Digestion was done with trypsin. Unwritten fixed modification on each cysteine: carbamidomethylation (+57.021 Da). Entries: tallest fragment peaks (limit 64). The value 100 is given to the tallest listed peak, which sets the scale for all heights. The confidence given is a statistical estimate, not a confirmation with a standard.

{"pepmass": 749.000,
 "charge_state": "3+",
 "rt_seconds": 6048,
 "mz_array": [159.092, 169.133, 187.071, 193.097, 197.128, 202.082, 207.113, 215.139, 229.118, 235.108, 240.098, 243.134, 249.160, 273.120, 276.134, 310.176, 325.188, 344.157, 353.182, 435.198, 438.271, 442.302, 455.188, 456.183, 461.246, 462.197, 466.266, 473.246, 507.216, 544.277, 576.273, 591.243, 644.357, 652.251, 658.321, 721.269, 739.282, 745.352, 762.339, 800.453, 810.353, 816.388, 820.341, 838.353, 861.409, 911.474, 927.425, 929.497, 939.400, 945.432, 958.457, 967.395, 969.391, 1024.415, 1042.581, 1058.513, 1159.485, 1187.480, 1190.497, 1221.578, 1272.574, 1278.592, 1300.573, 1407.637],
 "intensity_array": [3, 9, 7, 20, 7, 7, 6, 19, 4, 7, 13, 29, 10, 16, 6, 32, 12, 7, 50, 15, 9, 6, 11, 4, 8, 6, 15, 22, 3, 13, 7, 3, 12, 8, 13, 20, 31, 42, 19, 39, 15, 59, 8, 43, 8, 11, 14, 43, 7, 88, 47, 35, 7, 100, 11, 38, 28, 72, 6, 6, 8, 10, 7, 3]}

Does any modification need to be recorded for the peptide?
None to report.

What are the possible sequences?
RYDCGSVEGYIEASNAYYK (firm)

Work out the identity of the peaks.
1024.415: b9 | 945.432: y8 | 1187.480: b10 | 816.388: y7 | 838.353: b7 | 745.352: y6 | 1058.513: y9 | 967.395: b8 | 310.176: y2 | 739.282: b6 | 243.134: int IE | 1159.485: a10 | 721.269: b6-H2O | 215.139: int IE-CO | 273.120: int ASN | 810.353: a7 | 435.198: b3 | 927.425: y8-H2O | 544.277: y4 | 658.321: y5 | 1278.592: y11 | 652.251: b5 | 1272.574: a11 | 820.341: b7-H2O | 1300.573: b11 | 235.108: int AY | 344.157: int ASNA | 939.400: a8 | 187.071: int EG | 202.082: int SN | 207.113: int AY-CO | 1221.578: y10 | 229.118: int VE | 1407.637: y12

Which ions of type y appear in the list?
y2, y4, y5, y6, y7, y8, y9, y10, y11 and y12.

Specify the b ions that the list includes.
b3, b5, b6, b7, b8, b9, b10 and b11.